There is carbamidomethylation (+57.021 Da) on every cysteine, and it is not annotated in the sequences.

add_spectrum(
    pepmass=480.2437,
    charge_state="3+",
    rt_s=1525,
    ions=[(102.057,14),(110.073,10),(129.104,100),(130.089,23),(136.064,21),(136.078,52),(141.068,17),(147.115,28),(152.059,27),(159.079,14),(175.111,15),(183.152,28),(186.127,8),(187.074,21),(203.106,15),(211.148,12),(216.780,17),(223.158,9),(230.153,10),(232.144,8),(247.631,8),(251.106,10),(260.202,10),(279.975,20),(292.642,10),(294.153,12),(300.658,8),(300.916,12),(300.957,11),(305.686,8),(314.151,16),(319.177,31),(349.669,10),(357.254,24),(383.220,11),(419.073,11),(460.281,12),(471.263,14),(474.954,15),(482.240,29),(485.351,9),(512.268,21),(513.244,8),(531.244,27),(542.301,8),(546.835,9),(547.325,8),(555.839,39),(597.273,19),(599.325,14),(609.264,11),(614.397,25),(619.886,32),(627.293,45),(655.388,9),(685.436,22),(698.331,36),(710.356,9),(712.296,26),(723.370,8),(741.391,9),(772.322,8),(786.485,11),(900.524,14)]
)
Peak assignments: 102.057 immonium E, 110.073 immonium H, 247.631 y4-H2O++, 314.151 y5++, 349.669 y6++, 383.220 y3, 512.268 y4, 513.244 b5-H2O, 531.244 b5, 627.293 y5, 698.331 y6, 723.370 b7-H2O, 741.391 b7
Proposed sequence: DGKETPLAN[Deamidated]EHAR
Estimated confidence: 70%

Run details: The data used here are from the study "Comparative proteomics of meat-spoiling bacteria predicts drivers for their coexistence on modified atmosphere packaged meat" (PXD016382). Sample conditions: material: bacterial cells; medium: meat simulation medium; time: exponential growth phase. Digestion of the proteins employed trypsin. Tandem mass spectra were obtained on Q Exactive HF-X by means of HCD fragmentation.